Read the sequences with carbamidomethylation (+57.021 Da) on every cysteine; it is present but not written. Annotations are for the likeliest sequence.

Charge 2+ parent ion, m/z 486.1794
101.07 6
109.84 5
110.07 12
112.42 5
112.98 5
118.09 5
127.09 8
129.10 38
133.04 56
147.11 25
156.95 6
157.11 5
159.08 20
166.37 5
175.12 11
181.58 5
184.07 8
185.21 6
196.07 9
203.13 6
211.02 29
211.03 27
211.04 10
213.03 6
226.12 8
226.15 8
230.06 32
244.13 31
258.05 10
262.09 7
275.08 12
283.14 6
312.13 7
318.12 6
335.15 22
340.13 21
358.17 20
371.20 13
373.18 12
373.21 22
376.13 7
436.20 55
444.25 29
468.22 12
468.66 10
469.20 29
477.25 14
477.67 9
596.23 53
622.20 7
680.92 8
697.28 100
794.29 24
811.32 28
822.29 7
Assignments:
133.04  a1
157.11  y1-H2O
175.12  y1
258.05  b2-NH3
262.09  int. TC
275.08  b2
318.12  y2-NH3
335.15  y2
376.13  b3
436.20  y3
477.67  parent-NH3^2
596.23  y4
697.28  y5
794.29  y6-NH3
811.32  y6
Candidate: CNTCTCR (confident, 99%)
PTMs: only the fixed ones | Formula: C33H58N14O14S3 | Theoretical neutral mass: 970.3419 Da | Precursor error: +2.4 ppm | Bond coverage: 6 of 6 | From protein: Mucin-5B (MUC5B, Q9HC84) | Protein positions: 874-880 | Protein's organism: Homo sapiens

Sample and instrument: Organism: Homo sapiens. Sample conditions: material: stimulated saliva; extract: LysC and trypsin digest; method: nano-LC C18 reversed phase, Q Exactive HF, top12 DDA HCD. Fragmentation was carried out by HCD.